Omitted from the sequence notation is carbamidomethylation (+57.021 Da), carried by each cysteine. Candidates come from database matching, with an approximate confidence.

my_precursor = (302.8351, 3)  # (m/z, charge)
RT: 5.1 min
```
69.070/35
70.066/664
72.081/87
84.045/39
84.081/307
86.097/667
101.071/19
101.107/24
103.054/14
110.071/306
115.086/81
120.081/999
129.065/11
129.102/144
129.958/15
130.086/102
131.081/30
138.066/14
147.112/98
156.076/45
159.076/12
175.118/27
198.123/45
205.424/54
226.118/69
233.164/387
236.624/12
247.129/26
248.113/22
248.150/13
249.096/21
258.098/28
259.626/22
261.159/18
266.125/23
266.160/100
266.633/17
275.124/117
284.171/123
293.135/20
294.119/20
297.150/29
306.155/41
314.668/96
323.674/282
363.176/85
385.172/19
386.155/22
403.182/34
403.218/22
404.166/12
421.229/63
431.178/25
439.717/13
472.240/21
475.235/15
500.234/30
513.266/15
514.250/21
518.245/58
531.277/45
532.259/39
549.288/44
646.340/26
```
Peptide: FIPQHHK (prob. 99%)
Modifications: none
Monoisotopic mass: 905.4872 Da
Explained intensity: 84%
Peptide ends: one end was not made by the enzyme
Fragment ions:
70.066 imm(P)
84.045 imm(Q-NH3)
84.081 imm(K-NH3)
86.097 imm(L/I)
101.071 imm(Q)
101.107 imm(K)
110.071 imm(H)
120.081 imm(F)
129.102 y1-H2O
130.086 y1-NH3
147.112 y1
198.123 int PQ-CO
226.118 int PQ
233.164 a2
247.129 int HH-CO
261.159 b2
266.125 int QH
266.160 y2-H2O
266.633 y4-NH3 2+
275.124 int HH
284.171 y2
323.674 y5 2+
363.176 int PQH
403.182 int QHH
403.218 y3-H2O
421.229 y3
500.234 int PQHH
531.277 y4-H2O
532.259 y4-NH3
549.288 y4
646.340 y5

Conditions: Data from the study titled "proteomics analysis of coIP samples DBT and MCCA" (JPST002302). The sample is from Mus musculus. Recorded for this sample: genotype: wild type; treatment: anti-MCCA antibody pull-down. Cleaved with trypsin. The peptide ions were fragmented by HCD; the mass spectrometer was Q Exactive.